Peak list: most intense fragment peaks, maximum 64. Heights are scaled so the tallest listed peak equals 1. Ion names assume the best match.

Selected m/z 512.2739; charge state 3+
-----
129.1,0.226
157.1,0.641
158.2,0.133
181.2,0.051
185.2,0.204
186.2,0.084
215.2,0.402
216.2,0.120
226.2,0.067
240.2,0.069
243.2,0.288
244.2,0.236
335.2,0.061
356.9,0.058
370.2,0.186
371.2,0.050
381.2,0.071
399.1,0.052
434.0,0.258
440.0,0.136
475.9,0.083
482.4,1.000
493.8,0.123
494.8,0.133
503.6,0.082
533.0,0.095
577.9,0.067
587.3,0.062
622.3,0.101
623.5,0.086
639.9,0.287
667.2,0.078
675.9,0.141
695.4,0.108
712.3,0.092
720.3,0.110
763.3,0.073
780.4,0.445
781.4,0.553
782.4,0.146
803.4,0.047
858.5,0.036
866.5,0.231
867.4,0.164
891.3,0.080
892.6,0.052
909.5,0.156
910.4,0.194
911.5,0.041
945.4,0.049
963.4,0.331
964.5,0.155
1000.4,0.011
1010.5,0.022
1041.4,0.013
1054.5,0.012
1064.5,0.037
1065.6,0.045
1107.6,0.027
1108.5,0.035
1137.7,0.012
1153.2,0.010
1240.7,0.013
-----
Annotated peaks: 381.2 y3 +HPK, 712.3 y6 +PPH, 356.9 y6^2, 866.5 y8 +PG, 434.0 y8^2, 963.4 y9 +P, 482.4 y9^2, 1064.5 y10 +T, 533.0 y10^2, 675.9 y13^2 +NAT, 185.2 b2 +AI, 370.2 b4 +NA, 335.2 b7^2 +TTP, 577.9 b12^2, 129.1 y1-H2O, 226.2 y2-H2O, 157.1 a2, 695.4 y6-NH3 or b14^2, 371.2 b4 M+1, 867.4 y8 M+1, 964.5 y9 M+1
Candidate sequences: {"AINATTPPGPPHHPK": 0.99}
Formula: C69H107N21O19
Species: Danio rerio
Observed mass: 1533.800 Da
Order taken from the database: A1-I2, N3-A4, P8-G9, P10-H12, H13-K15

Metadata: Organism of origin: Danio rerio. The sample: material: extracellular vesicles. For digestion, trypsin was used. Recorded with HCD fragmentation (instrument: LTQ Orbitrap). Fragment m/z values are accurate only to about 0.5.